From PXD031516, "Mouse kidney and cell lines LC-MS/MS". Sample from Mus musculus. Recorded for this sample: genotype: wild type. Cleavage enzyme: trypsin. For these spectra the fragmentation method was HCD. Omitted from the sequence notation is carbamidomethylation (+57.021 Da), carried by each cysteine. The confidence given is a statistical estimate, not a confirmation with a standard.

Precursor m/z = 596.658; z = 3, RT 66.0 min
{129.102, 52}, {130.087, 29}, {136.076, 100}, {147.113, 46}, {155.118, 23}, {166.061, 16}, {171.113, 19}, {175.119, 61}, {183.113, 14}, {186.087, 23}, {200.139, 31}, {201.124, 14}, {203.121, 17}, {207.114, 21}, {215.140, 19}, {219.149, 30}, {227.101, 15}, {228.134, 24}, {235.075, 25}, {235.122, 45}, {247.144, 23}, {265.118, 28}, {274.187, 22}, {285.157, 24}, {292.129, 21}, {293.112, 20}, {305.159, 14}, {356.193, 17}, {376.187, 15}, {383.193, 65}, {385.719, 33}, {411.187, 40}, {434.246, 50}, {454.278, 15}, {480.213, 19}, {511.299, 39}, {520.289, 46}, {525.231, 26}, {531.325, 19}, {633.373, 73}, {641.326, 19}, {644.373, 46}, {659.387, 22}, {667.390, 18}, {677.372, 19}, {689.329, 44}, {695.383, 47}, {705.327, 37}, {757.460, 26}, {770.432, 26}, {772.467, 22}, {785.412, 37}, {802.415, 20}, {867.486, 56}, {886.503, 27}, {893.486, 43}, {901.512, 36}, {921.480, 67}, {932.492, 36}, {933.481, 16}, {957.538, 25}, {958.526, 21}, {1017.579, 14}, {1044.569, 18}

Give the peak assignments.
175.119 -> y1; 520.289 -> y4; 633.373 -> y5; 770.432 -> y6; 385.719 -> y6++; 867.486 -> y7; 434.246 -> y7++; 454.278 -> b4; 511.299 -> b5; 695.383 -> b7; 921.480 -> b9; 677.372 -> b7-H2O; 667.390 -> a7; 893.486 -> a9; 411.187 -> internal PSPE

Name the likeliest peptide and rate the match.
{"RSPLGPSPEPHLTFPR": "near certain"}
Likely interfering peptide: YEELQVTVGR (2+, m/z 597.31): 293.112 -> b2; 531.325 -> y5; 659.387 -> y6; 772.467 -> y7; 901.512 -> y8